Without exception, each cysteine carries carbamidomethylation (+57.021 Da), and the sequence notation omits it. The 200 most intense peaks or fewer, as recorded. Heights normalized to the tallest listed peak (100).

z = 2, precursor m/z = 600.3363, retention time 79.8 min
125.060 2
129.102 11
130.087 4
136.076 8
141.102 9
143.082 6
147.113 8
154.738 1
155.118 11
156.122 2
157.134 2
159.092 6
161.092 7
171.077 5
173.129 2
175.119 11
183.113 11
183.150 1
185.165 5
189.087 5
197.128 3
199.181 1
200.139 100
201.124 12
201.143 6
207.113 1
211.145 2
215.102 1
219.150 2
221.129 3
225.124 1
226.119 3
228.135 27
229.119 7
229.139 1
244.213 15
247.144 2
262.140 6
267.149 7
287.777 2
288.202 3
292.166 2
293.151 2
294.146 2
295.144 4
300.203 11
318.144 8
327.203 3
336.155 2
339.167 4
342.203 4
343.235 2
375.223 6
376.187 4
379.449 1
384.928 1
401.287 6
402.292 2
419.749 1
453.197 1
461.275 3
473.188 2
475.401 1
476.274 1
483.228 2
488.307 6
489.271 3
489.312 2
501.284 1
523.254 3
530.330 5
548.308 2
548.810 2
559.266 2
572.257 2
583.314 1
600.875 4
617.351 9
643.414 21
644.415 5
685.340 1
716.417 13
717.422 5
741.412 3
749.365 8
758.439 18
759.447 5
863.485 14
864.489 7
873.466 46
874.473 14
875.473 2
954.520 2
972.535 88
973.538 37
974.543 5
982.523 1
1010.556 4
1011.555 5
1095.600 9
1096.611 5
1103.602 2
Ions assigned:
y1	175.119
a2	200.139
internal DL-CO	201.124
a2 isotope	201.143
internal VD	215.102
b2	228.135
internal DL	229.119
b2 isotope	229.139
y2	288.202
b3	327.203
y3	401.287
y3 isotope	402.292
internal DDLE	473.188
y4	530.330
y5	643.414
y5 isotope	644.415
y6-NH3	741.412
y6	758.439
y6 isotope	759.447
y7	873.466
y7 isotope	874.473
y7 2nd isotope	875.473
y8-H2O	954.520
y8	972.535
y8 isotope	973.538
y8 2nd isotope	974.543
Proposed sequence: NIVDDLELLR, probability 99%
PTMs: none
Elemental formula: C52H90N14O18
Theoretical neutral mass: 1198.6558 Da
Precursor mass error: +1.9 ppm
Share of listed intensity explained: 57%
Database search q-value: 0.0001
Residues the ladder does not order: N1-I2
Another precursor seems to contribute: STFFVELLDK, charge 2, m/z 599.82; its peaks: y1 147.113, b2 189.087, y2 262.140, b3 336.155, y3 375.223, y4 488.307, y5 617.351, y6 716.417, y7 863.485, y8 1010.556

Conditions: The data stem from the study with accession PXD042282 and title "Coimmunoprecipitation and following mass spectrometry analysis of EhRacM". Species of origin: Entamoeba histolytica HM-1:IMSS. Sample details: strain: HM-1:IMSS; material: trophozoites; genotype: HA-EhRacM overexpression; treatment: DSP crosslinking; medium: BIS medium; extract: anti-HA co-immunoprecipitation eluate. Digest: trypsin. The instrument was Orbitrap Fusion Lumos.